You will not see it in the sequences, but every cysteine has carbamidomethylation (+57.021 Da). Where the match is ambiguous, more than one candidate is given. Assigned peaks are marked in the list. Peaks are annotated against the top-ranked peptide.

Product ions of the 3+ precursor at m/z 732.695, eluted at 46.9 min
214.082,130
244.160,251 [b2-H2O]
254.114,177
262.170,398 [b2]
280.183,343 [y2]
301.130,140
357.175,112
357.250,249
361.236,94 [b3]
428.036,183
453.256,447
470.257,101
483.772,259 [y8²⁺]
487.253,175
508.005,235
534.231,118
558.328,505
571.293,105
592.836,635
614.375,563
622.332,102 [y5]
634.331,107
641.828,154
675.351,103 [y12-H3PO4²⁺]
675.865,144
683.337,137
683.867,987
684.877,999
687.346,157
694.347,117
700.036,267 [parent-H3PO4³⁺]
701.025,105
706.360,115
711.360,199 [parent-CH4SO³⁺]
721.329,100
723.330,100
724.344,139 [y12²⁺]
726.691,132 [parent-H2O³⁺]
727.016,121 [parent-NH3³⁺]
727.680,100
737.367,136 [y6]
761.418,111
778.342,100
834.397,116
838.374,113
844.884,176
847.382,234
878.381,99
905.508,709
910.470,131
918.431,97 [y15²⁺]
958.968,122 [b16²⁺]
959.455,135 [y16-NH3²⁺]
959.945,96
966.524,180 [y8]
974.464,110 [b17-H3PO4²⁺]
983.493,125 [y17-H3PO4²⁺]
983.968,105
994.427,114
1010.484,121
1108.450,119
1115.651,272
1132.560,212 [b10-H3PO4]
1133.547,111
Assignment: K[+4.0251]EVM[+15.9949]LQNGET[+79.9663]PK[+4.0251]DLNDEK[+4.0251]
Probability correct: 99%
PTMs: a SILAC label on K1, oxidation on M4, phosphorylation on T10, a SILAC label on K12 and a SILAC label on K18; Elemental formula: C87H135[2H]12N24O37PS; Calculated mass: 2195.0571 Da; Explained intensity: 26%; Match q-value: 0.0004; Taxon: Homo sapiens; Observed mass: 2195.063 Da; Residues the ladder does not order: K1-E2, M4-Q6, N7-T10, P11-K12, L14-D16, E17-K18

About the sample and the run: The sample was taken from Homo sapiens. Recorded for this sample: strain: Jurkat (CD22BBz CAR clone) co-incubated with NALM6; material: cells; time: 15 min co-incubation; extract: phosphopeptides (TiO2 and Fe-NTA enrichment); fraction: high pH fraction 11. Digestion of the proteins employed trypsin. The peptide ions were fragmented by HCD; the mass spectrometer was Q Exactive HF-X.